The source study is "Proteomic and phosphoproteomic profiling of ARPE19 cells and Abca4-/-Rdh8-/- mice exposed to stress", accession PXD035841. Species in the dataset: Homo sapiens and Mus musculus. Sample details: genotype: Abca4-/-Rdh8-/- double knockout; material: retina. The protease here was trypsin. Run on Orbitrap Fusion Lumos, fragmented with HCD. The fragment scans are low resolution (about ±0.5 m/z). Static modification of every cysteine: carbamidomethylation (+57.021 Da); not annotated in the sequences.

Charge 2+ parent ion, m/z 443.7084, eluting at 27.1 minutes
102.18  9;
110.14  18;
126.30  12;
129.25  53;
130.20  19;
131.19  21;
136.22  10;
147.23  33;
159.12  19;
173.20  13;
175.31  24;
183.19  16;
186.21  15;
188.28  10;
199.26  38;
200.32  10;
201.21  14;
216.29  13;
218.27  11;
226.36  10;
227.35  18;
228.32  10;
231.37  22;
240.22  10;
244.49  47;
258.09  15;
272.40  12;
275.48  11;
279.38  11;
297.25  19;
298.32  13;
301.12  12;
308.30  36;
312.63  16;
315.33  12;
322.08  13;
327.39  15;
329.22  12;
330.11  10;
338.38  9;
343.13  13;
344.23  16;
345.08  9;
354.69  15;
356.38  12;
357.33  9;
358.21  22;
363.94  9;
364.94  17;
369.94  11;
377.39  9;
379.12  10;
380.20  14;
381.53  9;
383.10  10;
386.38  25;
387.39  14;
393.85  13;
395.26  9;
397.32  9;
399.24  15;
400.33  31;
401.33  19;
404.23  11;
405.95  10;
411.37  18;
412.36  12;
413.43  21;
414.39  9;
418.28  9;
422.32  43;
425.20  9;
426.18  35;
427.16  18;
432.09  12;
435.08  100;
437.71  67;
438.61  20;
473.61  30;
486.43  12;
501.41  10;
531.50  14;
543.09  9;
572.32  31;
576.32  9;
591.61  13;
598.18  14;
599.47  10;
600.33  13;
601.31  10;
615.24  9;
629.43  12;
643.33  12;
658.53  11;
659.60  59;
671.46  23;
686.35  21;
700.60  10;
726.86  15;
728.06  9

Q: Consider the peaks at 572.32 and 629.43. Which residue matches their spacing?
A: The peaks are 57.11 apart, matching glycine (G) with residue mass 57.02.

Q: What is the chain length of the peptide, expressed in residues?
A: The peptide is 10 residues long.

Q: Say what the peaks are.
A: a(1) = 102.18; a(2) = 173.20; y(1) = 175.31; b(2)-H2O = 183.19; b(2) = 201.21; b(3)-H2O = 240.22; b(3) = 258.09; b(4)-H2O = 297.25; b(4) or y(7)++ = 315.33; y(3) = 329.22; y(4) = 400.33; precursor-H2O++ = 435.08; y(6) = 572.32; b(8) = 615.24; y(7) = 629.43; y(8) = 686.35

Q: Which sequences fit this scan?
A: EAGGGDAGPR - fairly confident, 90%

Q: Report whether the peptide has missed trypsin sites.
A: No missed cleavages.

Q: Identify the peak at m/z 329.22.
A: That peak, m/z 329.22, is y(3): the last 3 residues (GPR), charge 1+.

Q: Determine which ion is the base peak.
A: The peak at m/z 435.08 is precursor-H2O++: the whole peptide after loss of water.

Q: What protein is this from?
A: Heat shock 70 kDa protein 12A (Hspa12a, Q8K0U4, Mus musculus), residues 5 to 14.